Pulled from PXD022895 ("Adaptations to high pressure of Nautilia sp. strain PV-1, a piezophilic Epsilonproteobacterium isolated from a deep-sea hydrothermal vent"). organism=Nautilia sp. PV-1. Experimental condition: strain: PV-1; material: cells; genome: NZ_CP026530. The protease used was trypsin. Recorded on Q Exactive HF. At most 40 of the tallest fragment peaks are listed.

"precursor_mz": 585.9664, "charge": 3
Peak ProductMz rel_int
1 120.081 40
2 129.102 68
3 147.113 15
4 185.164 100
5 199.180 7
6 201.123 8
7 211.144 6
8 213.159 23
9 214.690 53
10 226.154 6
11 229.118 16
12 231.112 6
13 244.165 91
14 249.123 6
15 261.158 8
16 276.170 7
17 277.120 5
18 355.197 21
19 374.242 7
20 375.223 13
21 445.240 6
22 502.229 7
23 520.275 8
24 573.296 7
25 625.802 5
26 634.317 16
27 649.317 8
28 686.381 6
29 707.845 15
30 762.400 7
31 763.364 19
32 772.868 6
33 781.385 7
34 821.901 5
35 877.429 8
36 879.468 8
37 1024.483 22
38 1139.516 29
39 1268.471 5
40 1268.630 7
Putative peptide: IVEFKDFDLEFEPK - confident, 99%
Theoretical neutral mass: 1754.8767 Da
Error: +0.4 ppm
Observed mass: 1754.877 Da
Stretches of unproven order: D6-F7, F11-E12
Annotated peaks: 147.11 = y_1 | 244.17 = y_2 | 520.28 = y_4 | 649.32 = y_5 | 762.40 = y_6 | 877.43 = y_7 | 1139.52 = y_9 | 634.32 = y_10^2+ | 707.85 = y_11^2+ | 821.90 = y_13^2+ | 213.16 = b_2 | 129.10 = y_1-H2O | 226.15 = y_2-H2O | 355.20 = y_3-H2O | 625.80 = y_10-NH3^2+ | 763.36 = y_12-H2O^2+ | 185.16 = a_2 | 201.12 = int. VE-CO | 229.12 = int. VE | 249.12 = int. EF-CO | 276.17 = int. FK | 277.12 = int. EF | 120.08 = imm(F)
Further peaks fit a co-eluting peptide: LFLIIGAPGSGK/2 at m/z 586.86, with 261.16 = b_2 | 374.24 = b_3 | 445.24 = y_5 | 573.30 = y_7 | 686.38 = y_8